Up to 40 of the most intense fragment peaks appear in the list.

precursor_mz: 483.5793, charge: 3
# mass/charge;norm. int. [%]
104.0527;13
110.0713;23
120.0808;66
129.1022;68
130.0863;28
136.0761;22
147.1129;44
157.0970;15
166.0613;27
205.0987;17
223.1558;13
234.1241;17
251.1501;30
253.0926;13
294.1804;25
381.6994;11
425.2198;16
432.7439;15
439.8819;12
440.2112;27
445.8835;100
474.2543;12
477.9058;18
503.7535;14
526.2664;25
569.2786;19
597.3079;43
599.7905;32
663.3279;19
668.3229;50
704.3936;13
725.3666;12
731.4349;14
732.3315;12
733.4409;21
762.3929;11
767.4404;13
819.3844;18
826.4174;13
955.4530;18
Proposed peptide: IHDKETQATMFK
Confidence in the match: 99%
Intensity explained: 70% | Backbone bonds with an ion: 10 of 11 | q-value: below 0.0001 | Protein: Aspartate--tRNA ligase (aspS, F0RAR2) | Protein positions: 487-498 | Protein's organism: Cellulophaga lytica | Precursor neutral mass: 1447.716 Da | Order not fixed by the main ion series: D3-K4
Fragment assignments: immonium M 104.05 | immonium H 110.07 | immonium F 120.08 | y1-H2O 129.10 | y1-NH3 130.09 | y1 147.11 | a2 223.16 | b2 251.15 | int. HD 253.09 | y2 294.18 | y3 425.22 | y11(3+) 445.88 | p-NH3(3+) 477.91 | b9-H2O(2+) 503.75 | y4 526.27 | b10-H2O(2+) 569.28 | y5 597.31 | y10(2+) 599.79 | y11(2+) 668.32 | y6 725.37 | y7 826.42 | y8 955.45

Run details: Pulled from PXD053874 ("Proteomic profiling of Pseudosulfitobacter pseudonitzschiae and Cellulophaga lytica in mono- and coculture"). The study's record names Cellulophaga lytica and Pseudosulfitobacter pseudonitzschiae. The sample: material: cells from agar colonies; medium: RMAR agar (1.2% agar). Proteins were cut into peptides with trypsin. The fragmentation method was HCD, and the measurements were made on Orbitrap Exploris 480.